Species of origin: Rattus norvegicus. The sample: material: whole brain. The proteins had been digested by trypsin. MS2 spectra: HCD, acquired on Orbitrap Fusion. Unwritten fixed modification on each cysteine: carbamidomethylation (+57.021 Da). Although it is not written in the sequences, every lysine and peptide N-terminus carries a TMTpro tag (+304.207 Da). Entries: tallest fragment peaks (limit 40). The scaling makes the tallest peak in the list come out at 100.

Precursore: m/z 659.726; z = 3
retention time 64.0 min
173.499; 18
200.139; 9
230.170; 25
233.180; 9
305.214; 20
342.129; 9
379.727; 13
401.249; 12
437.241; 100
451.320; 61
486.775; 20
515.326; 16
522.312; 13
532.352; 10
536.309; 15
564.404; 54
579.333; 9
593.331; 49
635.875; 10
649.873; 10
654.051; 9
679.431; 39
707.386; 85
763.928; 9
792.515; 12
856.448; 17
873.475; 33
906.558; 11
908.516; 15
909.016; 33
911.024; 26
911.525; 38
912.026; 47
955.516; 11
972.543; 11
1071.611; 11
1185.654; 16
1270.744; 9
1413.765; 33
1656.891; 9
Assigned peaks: 451.320 y1 +K, 564.404 y2 +L, 679.431 y3 +D, 792.515 y4 +L, 906.558 y5 +N, 532.352 b2 +AR, 379.727 b4++ +PE, 873.475 b5 +D, 437.241 b5++, 972.543 b6 +V, 486.775 b6++, 1071.611 b7 +V, 536.309 b7++, 1185.654 b8 +N, 593.331 b8++, 649.873 b9++ +L, 1413.765 b10 +D, 707.386 b10++, 763.928 b11++ +L, 515.326 b2-NH3, 856.448 b5-NH3, 955.516 b6-NH3, 654.051 precursor-NH3+++, 342.129 PED internal, 305.214 intact tag
Assignment: ARPEDVVNLDLK
Confidence: almost certain, 99%
Alternatives: none close
Calculated mass: 1976.1552 Da | Bonds covered: 9 of 11 | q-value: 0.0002